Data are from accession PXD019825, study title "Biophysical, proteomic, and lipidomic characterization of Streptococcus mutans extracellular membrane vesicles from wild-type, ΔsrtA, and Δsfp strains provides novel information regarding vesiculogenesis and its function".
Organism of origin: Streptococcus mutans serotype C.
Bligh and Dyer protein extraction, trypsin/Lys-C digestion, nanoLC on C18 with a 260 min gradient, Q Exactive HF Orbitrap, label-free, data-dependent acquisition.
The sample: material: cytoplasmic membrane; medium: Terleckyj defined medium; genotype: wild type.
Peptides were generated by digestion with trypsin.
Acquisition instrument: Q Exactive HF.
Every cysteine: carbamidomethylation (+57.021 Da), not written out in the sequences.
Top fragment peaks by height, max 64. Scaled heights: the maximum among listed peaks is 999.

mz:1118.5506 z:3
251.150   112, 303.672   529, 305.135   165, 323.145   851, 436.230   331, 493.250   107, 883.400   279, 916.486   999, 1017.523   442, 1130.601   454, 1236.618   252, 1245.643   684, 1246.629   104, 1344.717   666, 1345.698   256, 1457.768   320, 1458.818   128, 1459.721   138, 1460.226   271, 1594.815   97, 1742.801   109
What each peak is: y9 at 916.49, y10 at 1017.52, y11 at 1130.60, y12 at 1245.64, y13 at 1344.72, y14 at 1457.77, y28^2 at 1459.72, b3 at 323.15, b4 at 436.23, b5 at 493.25, b8 at 883.40, b3-H2O at 305.14, b17-NH3 at 1742.80, HI internal at 251.15, y28^2 M+1 at 1460.23
Leading candidate: NAHIGFNEPGTAFSSQTHLVDLTPSTIAANSR
ID confidence: 90%
PTMs: none | Chemical formula: C145H225N43O49 | Calculated mass: 3352.6436 Da | Precursor error: -4.1 ppm | Species: Streptococcus mutans | Observed mass: 3352.630 Da | Order taken from the database: N1-H3, F6-E8, P9-H18, P24-R32